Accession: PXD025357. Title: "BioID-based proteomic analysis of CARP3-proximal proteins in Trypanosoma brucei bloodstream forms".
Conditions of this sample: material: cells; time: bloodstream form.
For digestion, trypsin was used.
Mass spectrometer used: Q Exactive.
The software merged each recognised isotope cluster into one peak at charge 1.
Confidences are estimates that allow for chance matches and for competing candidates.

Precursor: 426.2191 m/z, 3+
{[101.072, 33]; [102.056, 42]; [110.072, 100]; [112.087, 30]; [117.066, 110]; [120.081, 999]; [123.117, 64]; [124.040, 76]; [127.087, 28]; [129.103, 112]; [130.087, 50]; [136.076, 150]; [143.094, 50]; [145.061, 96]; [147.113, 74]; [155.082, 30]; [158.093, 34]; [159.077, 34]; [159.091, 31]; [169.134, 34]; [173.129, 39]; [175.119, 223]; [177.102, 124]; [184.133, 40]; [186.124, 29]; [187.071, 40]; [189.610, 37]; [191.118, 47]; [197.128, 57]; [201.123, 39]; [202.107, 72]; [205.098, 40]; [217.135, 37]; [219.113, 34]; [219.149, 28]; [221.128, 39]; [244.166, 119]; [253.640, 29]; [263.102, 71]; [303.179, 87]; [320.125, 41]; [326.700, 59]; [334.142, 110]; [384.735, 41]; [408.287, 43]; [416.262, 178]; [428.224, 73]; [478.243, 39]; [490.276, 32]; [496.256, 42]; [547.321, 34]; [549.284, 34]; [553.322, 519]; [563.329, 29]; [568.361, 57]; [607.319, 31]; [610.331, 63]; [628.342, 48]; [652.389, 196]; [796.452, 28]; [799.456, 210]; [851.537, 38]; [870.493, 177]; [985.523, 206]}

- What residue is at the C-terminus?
  Arginine (R).

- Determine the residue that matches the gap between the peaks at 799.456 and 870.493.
  Spacing 71.037 -> alanine (A), residue mass 71.037.

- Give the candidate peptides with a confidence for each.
  SGFDAFVHLQR
Assignment confidence: very strong

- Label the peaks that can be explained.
  175.119,y1
303.179,y2
416.262,y3
553.322,y4
652.389,y5
326.700,y5++
799.456,y6
870.493,y7
985.523,y8
145.061,b2
158.093,y1-NH3
117.066,a2
159.077,int. DA-CO
177.102,int. GF-CO
187.071,int. DA
191.118,int. AF-CO
205.098,int. GF
219.113,int. AF
263.102,int. FD
320.125,int. GFD
334.142,int. FDA
101.072,immonium Q
110.072,immonium H
112.087,immonium R-NH3
120.081,immonium F

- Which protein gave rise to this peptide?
  Nucleoporin (Tb09.211.4780, Q38D32), residues 18 to 28.

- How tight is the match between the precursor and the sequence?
  The mass error is -0.4 ppm, as the calculated m/z is 426.2193.

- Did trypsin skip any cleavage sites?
  The peptide contains none.

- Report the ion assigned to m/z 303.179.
  You are looking at y2 at m/z 303.179, which corresponds to the last 2 residues (QR), charge 1+.